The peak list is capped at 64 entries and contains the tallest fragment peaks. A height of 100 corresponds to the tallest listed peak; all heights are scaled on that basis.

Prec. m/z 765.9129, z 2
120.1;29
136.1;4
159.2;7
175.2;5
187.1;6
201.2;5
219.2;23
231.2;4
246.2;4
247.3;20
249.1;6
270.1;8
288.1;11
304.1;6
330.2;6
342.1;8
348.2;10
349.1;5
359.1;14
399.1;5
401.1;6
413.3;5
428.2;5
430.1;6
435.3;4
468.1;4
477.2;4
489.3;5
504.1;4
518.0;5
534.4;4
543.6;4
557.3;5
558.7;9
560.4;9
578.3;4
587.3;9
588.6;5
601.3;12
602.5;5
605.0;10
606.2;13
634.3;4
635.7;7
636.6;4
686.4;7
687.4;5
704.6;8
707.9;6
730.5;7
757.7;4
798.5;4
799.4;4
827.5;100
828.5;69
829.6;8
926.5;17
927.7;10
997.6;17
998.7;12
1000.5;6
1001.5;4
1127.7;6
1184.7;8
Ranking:
  VFTGEAVPEAELLR | 99%
Monoisotopic mass: 1529.8090 Da; Matched intensity: 62%; Bonds covered: 9 of 13; Neutral mass: 1529.811 Da; Order taken from the database: V1-F2, G4-E5, A10-L12
Peak annotations: [(120.1, "Imm-F"), (175.2, "y(1)"), (219.2, "a(2)"), (247.3, "b(2)"), (270.1, "y(2)-H2O"), (288.1, "y(2)"), (330.2, "b(3)-H2O"), (348.2, "b(3)"), (534.4, "b(5)"), (587.3, "b(6)-H2O"), (601.3, "y(5)"), (602.5, "y(5) isotope"), (605.0, "b(6)"), (686.4, "b(7)-H2O"), (704.6, "b(7)"), (730.5, "y(6)"), (827.5, "y(7)"), (828.5, "y(7) isotope"), (926.5, "y(8)"), (927.7, "y(8) isotope"), (997.6, "y(9)"), (998.7, "y(9) isotope")]

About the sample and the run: The specimen is from Methylorubrum extorquens PA1. Recorded for this sample: strain: PA1; material: bacterial cells. Proteins were cut into peptides with trypsin. MS/MS on Orbitrap Fusion, fragmentation by HCD. MS2 resolution: low (0.5 m/z tolerance).